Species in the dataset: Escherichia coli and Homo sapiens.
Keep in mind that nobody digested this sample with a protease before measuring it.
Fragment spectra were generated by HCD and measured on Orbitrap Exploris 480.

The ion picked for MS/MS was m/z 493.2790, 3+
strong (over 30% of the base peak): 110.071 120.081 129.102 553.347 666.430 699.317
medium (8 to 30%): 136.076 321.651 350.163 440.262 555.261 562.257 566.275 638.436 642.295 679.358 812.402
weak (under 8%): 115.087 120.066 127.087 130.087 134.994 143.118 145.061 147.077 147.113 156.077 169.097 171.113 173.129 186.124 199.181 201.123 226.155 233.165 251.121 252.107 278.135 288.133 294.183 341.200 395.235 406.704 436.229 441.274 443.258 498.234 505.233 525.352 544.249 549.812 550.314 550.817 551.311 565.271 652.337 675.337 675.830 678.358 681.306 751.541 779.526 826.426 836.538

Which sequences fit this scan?
[Acetyl]-AARVLIIGSGGREH (secure, 99%)

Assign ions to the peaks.
156.077 is y1 | 555.261 is y5 | 278.135 is y5++ | 642.295 is y6 | 321.651 is y6++ | 699.317 is y7 | 350.163 is y7++ | 812.402 is y8 | 406.704 is y8++ | 440.262 is b4 | 553.347 is b5 | 666.430 is b6 | 836.538 is b8 | 681.306 is y7-H2O | 525.352 is a5 | 638.436 is a6 | 143.118 is internal IG-CO | 145.061 is internal GS | 171.113 is internal IG | 110.071 is imm H

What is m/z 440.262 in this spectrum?
The peak at m/z 440.262 is b4: the first 4 residues (AARV), charge 1+.

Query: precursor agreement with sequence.
By calculation the m/z is 493.2793, which means an error of -0.6 ppm.

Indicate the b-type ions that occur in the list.
b4, b5, b6 and b8.

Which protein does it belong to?
Trifunctional purine biosynthetic protein adenosine-3 (GART, P22102, Homo sapiens), residues 2 to 15.